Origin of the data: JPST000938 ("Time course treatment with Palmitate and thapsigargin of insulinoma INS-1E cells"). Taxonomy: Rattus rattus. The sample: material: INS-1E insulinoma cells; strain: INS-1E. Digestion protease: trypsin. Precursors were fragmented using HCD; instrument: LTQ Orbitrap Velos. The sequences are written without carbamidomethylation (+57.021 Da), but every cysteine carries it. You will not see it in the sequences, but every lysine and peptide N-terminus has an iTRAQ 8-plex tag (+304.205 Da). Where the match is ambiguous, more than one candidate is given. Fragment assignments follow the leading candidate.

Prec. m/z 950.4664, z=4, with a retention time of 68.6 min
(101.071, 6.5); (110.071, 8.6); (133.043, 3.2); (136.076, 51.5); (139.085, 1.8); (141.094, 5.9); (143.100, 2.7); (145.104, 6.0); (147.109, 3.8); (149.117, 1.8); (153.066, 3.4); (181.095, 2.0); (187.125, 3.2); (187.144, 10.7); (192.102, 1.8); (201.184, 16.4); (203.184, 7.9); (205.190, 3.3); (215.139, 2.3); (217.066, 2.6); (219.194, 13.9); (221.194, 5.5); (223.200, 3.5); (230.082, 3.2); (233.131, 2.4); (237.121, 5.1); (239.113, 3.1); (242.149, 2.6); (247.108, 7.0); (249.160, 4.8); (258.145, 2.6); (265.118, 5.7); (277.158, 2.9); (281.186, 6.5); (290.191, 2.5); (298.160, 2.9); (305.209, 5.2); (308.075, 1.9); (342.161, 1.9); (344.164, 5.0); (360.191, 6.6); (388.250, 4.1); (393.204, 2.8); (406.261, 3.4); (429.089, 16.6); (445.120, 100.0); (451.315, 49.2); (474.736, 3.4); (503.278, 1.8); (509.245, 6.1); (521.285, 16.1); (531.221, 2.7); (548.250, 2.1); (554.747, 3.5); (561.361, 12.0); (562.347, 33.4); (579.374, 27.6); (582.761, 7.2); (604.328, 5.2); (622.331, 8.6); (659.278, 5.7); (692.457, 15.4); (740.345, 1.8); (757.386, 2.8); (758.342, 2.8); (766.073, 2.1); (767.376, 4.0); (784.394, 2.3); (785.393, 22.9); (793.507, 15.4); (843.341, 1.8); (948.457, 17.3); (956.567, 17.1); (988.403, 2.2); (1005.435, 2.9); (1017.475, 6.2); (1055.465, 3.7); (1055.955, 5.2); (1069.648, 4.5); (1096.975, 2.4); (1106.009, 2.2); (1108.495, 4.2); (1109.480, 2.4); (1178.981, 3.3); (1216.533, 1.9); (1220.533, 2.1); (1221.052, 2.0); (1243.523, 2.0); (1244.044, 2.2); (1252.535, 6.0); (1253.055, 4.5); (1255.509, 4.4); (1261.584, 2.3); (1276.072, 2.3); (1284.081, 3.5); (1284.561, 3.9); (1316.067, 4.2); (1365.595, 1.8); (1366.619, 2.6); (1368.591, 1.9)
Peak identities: y1 +K = 451.32; y2 +Q = 579.37; y2++ = 290.19; y3 +L = 692.46; y4 +T = 793.51; y5 +Y = 956.57; y6 +I = 1069.65; b1 +T = 406.26; b2 +D = 521.29; b3 +T = 622.33; b4 +Y = 785.39; b5 +Y = 948.46; b6 +C = 1108.50; b7 +M[+15.9949] = 1255.51; b8 +L = 1368.59; b14++ = 1055.47; b18++ = 1316.07; b19++ +V = 1365.60; y2-H2O = 561.36; y2-NH3 = 562.35; y4-H2O++ = 388.25; b2-H2O = 503.28; b3-H2O = 604.33; b4-H2O = 767.38; b15-H2O++ = 1096.98; b16-NH3++ = 1178.98; b17-NH3++ = 1243.52; int TL-CO = 187.14; int TL = 215.14; int TY-CO = 237.12; int HT = 239.11; int LQ = 242.15; int TY-H2O = 247.11; int IY-CO = 249.16; int TY = 265.12; int IY = 277.16; int CM[+15.9949] = 308.08; int HTYE = 531.22; immonium Q = 101.07; immonium H = 110.07; immonium C(cam) = 133.04; immonium Y = 136.08; intact tag = 305.21; b14++ iso1 = 1055.96; b6 iso1 = 1109.48; b17-NH3++ iso1 = 1244.04
Interpretation: TDTYYCM[+15.9949]LFNDEVHTYEQVIYTLQK (secure)
Modifications: oxidation on M7
Chemical formula: C157[13C]14H256N38[15N]2O53S2
Calculated mass: 3797.8418 Da
Intensity explained: 57%
Bonds covered: 16 of 24
From protein: E3 ubiquitin-protein ligase (Ubr2, D5MTH0)
Residues: 224-248
Residues whose order the peaks leave open: F9-H14, T15-Q18